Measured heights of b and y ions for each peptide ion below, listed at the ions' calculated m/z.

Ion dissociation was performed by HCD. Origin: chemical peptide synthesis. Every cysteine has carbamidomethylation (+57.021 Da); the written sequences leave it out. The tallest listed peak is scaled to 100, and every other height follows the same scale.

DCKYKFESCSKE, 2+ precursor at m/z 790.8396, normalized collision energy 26
276.065 20 b2
276.155 14 y2
363.187 9 y3
404.160 13 b3
523.218 7 y4
567.223 20 b4
610.250 21 y5
653.311 28 y10 2+
695.318 11 b5
717.313 79 b11 2+
733.326 100 y11 2+
739.293 16 y6
842.387 7 b6
886.361 25 y7
971.429 14 b7
1014.456 26 y8
1058.461 5 b8
1177.519 26 y9
1218.492 5 b9

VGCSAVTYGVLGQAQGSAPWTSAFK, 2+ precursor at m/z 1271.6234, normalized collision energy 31
147.113 4 y1
294.181 5 y2
365.218 6 y3
452.250 16 y4
475.197 25 b5
553.298 19 y5
574.265 6 b6
675.313 6 b7
836.430 100 y7
895.398 8 b9
907.467 16 y8
994.499 20 y9
1051.521 28 y10
1179.579 13 y11
1250.616 21 y12
1378.675 5 y13
1435.696 34 y14
1548.781 22 y15
1704.870 27 y17

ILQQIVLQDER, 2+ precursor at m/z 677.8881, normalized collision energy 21
175.119 6 y1
227.175 25 b2
304.162 18 y2
355.234 36 b3
419.188 23 y3
436.745 1 y7 2+
483.293 32 b4
500.775 2 y8 2+
547.247 39 y4
564.804 100 y9 2+
596.377 48 b5
621.346 20 y10 2+
660.331 67 y5
695.445 30 b6
759.400 86 y6
808.529 13 b7
872.484 32 y7
936.588 7 b8
1000.542 36 y8
1051.615 4 b9
1128.601 17 y9
1180.657 2 b10
1241.685 1 y10

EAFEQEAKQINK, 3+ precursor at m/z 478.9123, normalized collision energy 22
147.113 2 y1
201.087 4 b2
261.156 3 y2
315.700 4 y5 2+
351.219 9 y6 2+
374.240 2 y3
415.740 17 y7 2+
479.769 62 y8 2+
502.298 4 y4
544.291 100 y9 2+
617.825 83 y10 2+
653.344 8 y11 2+
701.430 2 y6
830.473 1 y7

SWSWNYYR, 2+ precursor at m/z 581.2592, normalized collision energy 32
175.119 7 y1
274.119 34 b2
338.182 5 y2
361.151 3 b3
501.246 7 y3
615.289 19 y4
801.368 22 y5
888.400 100 y6

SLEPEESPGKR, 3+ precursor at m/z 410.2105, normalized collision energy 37
175.119 60 y1
201.123 48 b2
229.148 18 y4 2+
272.664 6 y5 2+
303.214 7 y2
337.185 2 y6 2+
360.235 19 y3
401.706 2 y7 2+
450.233 17 y8 2+
457.288 100 y4
544.320 75 y5
673.363 66 y6
802.405 71 y7
899.458 3 y8

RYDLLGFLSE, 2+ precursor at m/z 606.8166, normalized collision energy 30
148.060 37 y1
235.092 100 y2
331.187 2 b5 2+
348.177 10 y3
359.698 7 b6 2+
433.232 7 b7 2+
435.199 7 b3
489.774 2 b8 2+
533.290 7 b9 2+
548.283 8 b4
661.367 25 b5
718.388 52 b6
865.457 96 b7
978.541 70 b8
1065.573 13 b9

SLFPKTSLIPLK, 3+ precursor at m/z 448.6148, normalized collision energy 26
147.113 6 y1
179.128 2 y3 2+
201.123 21 b2
260.197 2 y2
348.192 2 b3
357.250 31 y3
450.300 11 y8 2+
470.334 5 y4
498.826 42 y9 2+
572.360 100 y10 2+
583.418 2 y5
628.902 2 y11 2+
670.450 4 y6
674.387 4 b6
761.419 2 b7
771.497 11 y7
874.503 7 b8
899.592 5 y8
996.645 1 y9

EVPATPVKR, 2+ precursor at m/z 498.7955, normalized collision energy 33
175.119 8 y1
229.118 7 b2
250.171 2 y4 2+
300.695 7 y5 2+
336.214 1 y6 2+
384.740 100 y7 2+
499.335 42 y4
600.383 27 y5
671.420 22 y6
768.473 67 y7

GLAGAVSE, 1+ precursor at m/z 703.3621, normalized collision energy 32
148.060 6 y1
171.113 16 b2
235.092 51 y2
242.150 11 b3
299.171 49 b4
334.161 13 y3
370.208 100 b5
405.198 3 y4
462.219 4 y5
469.277 26 b6
533.257 4 y6
556.309 4 b7

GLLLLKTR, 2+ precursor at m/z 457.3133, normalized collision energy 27
171.113 30 b2
175.119 9 y1
276.167 13 y2
284.197 70 b3
315.719 26 y5 2+
372.261 96 y6 2+
397.281 22 b4
404.262 48 y3
428.803 9 y7 2+
517.346 100 y4
630.430 96 y5
743.514 52 y6

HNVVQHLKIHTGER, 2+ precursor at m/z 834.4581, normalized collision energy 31
175.119 38 y1
252.109 92 b2
351.178 92 b3
450.246 54 b4
462.231 38 y4
578.305 62 b5
599.290 46 y5
708.907 31 y12 2+
712.374 23 y6
765.929 77 y13 2+
840.469 77 y7
953.553 38 y8
956.542 31 b8
1090.612 92 y9
1218.670 100 y10
1317.739 62 y11
1416.807 46 y12
1493.797 31 b13

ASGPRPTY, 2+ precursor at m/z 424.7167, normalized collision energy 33
159.076 19 b2
182.081 28 y1
283.129 6 y2
317.171 18 y5 2+
345.682 3 y6 2+
380.182 17 y3
469.252 8 b5
536.283 10 y4
633.336 43 y5
667.352 7 b7
690.357 100 y6
777.389 51 y7